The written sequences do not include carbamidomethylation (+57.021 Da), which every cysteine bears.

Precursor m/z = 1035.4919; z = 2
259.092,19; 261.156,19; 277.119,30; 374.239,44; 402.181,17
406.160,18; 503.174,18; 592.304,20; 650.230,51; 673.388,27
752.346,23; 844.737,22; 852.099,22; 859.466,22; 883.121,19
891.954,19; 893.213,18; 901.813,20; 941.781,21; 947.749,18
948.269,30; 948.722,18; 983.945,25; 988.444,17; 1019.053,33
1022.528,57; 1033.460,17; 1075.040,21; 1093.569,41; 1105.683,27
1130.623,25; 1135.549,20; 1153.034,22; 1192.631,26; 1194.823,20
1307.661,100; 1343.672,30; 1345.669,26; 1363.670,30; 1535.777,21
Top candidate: FEEEDIDVAYWEGILNK
P(correct): 0.99
Next best: none
Modifications: none; Calculated mass: 2068.9630 Da; Precursor error: +3.0 ppm; Intensity explained: 44%; Protein: Splicing factor Cactin (TGME49_244380, S8GPP8); Protein positions: 333-349; Neutral mass: 2068.969 Da
Explained peaks:
261.156	y2
374.239	y3
673.388	y6
859.466	y7
1022.528	y8
1093.569	y9
1192.631	y10
1307.661	y11
1535.777	y13
277.119	b2
406.160	b3
650.230	b5
259.092	int EE

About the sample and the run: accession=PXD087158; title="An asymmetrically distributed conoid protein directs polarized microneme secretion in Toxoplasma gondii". Organism(s): Toxoplasma gondii ME49. Proximity-labelling proteomics in Toxoplasma gondii to map protein neighbourhoods of the inner conoid. CF5-TurboID samples were compared with cytosolic TurboID controls, and N- and C-terminal ICAT TurboID fusions were compared with matching controls, with two to three biological replicates each. The sample: extract: streptavidin enrichment of biotinylated proteins, in-gel tryptic digest. Proteolytic enzyme: trypsin.